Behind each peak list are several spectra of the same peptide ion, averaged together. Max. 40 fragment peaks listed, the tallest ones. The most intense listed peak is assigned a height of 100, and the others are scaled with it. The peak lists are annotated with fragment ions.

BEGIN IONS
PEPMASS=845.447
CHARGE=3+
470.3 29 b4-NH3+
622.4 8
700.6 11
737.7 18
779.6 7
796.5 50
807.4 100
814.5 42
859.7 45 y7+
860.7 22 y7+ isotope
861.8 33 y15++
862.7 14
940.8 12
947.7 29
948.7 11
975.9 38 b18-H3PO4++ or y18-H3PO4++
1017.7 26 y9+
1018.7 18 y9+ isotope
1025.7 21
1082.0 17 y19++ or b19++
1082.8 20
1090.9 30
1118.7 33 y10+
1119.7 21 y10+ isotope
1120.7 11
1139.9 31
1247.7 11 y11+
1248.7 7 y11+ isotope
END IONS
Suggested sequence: EKDNGIRPPS[+79.9663]LETASPLYLLLK, 0.50; EKDNGIRPPSLETAS[+79.9663]PLYLLLK, 0.35; EKDNGIRPPSLET[+79.9663]ASPLYLLLK, 0.05
Same sequence; the site is what is uncertain.

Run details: Sample: Plasmodium falciparum. The method of fragmentation was CID. Fragment tolerance: 0.5 m/z.